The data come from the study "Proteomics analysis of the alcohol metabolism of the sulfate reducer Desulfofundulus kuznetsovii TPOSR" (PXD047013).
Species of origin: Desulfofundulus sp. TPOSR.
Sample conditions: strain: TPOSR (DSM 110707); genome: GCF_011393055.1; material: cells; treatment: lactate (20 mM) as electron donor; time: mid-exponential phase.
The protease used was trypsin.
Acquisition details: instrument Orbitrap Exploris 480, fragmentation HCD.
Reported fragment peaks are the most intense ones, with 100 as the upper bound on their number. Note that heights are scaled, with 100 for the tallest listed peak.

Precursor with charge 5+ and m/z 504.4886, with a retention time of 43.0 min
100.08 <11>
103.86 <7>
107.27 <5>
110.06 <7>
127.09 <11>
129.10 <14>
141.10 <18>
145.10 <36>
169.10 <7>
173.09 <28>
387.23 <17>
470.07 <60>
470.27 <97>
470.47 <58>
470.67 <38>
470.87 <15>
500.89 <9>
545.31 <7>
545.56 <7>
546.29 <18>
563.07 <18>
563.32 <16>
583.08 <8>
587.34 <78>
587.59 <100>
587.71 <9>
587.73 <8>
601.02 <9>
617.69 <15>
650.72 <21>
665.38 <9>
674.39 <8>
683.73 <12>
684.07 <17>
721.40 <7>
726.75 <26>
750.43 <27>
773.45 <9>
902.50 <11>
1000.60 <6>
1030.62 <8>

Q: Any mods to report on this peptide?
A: No modification to report.

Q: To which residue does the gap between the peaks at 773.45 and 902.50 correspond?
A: Gap 129.05: glutamate (E), residue mass 129.04.

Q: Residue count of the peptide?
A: Residue count: 22.

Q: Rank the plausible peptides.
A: ATPAEVVHRVESLVKEVKELER, 99%

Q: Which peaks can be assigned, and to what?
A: y20(5+) 13C at 470.27, y20(5+) at 470.07, y20(5+) 13C2 at 470.47, y20(5+) 13C3 at 470.67, a2 at 145.10, b2 at 173.09, y19(3+) at 750.43, y18(3+) at 726.75, y16(3+) at 650.72, y4 at 546.29, y6(2+) at 387.23, y15(3+) at 617.69, y17(3+) at 683.73, y7 at 902.50, precursor-18(5+) at 500.89, y6 at 773.45, y11(2+) at 665.38, y5 at 674.39, y12-17(2+) at 721.40